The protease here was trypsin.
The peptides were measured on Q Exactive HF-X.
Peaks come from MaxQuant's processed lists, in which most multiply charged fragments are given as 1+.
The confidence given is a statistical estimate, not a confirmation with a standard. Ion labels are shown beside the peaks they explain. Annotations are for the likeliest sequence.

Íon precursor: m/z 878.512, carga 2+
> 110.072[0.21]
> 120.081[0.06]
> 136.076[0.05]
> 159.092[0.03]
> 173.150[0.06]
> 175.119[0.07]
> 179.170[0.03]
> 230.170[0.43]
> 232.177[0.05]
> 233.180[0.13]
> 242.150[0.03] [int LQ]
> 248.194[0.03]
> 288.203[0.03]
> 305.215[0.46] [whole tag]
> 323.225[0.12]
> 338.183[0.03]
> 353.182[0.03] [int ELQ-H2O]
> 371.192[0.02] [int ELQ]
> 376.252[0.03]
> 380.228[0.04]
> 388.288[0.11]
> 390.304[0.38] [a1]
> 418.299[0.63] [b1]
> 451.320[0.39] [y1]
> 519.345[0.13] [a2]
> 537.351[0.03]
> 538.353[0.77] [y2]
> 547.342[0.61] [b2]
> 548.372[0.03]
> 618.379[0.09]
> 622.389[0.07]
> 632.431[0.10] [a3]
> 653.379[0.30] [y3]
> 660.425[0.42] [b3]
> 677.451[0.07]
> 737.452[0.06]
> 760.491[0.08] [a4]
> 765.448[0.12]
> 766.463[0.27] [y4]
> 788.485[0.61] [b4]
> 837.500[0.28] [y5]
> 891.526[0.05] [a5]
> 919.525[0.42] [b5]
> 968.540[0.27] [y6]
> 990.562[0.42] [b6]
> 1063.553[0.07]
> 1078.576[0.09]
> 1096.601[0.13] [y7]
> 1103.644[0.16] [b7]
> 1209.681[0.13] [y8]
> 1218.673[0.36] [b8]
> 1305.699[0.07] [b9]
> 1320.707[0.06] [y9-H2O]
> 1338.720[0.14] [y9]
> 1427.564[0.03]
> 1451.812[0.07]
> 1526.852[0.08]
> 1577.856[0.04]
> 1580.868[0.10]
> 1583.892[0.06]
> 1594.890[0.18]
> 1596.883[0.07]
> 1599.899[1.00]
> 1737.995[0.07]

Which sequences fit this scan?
{"(+304.21)-IELQMALDSK(+304.21)": "secure"}

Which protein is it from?
non-specific serine/threonine protein kinase (LOC103065877, A0A9F2WMA8), residues 253 to 262.

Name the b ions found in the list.
b1, b2, b3, b4, b5, b6, b7, b8 and b9.

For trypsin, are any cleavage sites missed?
Missed cleavages: none.